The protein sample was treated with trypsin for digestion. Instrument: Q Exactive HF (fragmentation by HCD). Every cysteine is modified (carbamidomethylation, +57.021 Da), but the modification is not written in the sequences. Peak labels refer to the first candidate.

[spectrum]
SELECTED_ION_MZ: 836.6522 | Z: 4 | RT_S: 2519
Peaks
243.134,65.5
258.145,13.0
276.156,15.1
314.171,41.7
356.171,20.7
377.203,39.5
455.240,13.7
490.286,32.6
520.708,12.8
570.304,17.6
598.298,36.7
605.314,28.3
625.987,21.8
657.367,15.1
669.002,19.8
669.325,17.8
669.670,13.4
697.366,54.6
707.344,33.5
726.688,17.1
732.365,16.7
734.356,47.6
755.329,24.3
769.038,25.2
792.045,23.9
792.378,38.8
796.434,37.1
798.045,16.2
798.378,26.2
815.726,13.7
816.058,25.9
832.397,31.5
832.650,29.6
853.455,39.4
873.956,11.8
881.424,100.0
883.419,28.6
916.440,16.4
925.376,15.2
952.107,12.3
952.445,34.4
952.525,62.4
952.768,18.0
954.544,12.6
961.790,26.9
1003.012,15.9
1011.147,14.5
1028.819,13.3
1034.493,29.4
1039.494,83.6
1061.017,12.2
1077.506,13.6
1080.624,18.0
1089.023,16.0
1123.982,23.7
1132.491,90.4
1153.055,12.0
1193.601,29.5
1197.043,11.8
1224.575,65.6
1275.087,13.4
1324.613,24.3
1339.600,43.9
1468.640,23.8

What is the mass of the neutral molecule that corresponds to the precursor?
Multiplying (m/z − 1.00728) by 4 gives a neutral mass of 3342.580 Da.

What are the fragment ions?
276.156 -> y2 +EK, 377.203 -> y3 +T, 490.286 -> y4 +I, 605.314 -> y5 +D, 734.356 -> y6 +E, 881.424 -> y7 +F, 1039.494 -> y9 +SA, 1224.575 -> y11 +GQ, 1339.600 -> y12 +N[+0.9840], 1468.640 -> y13 +E, 1132.491 -> y20++, 755.329 -> y20+++, 961.790 -> y26+++, 1034.493 -> y28+++ +AF, 1077.506 -> y29+++ +E, 243.134 -> b2 +LE, 314.171 -> b3 +A, 598.298 -> b5 +FH, 697.366 -> b6 +V, 796.434 -> b7 +V, 853.455 -> b8 +G, 952.525 -> b9 +V, 1080.624 -> b10 +K, 873.956 -> b16++, 625.987 -> b17+++ +E, 669.002 -> b18+++ +E, 707.344 -> b19+++ +N[+0.9840], 1089.023 -> b20++ +G, 1153.055 -> b21++ +Q, 769.038 -> b21+++, 798.045 -> b22+++ +S, 952.107 -> b26+++, 258.145 -> y2-H2O, 1123.982 -> y20-NH3++, 570.304 -> a5, 832.397 -> parent-NH3++++, 356.171 -> AFH internal, 455.240 -> AFHV internal, 798.378 -> b22+++ isotope, 832.650 -> parent-NH3++++ isotope, 952.445 -> b26+++ isotope

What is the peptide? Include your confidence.
- LEAFHVVGVKPGFNNHEEN[+0.9840]GQSAFEDITEK - 99%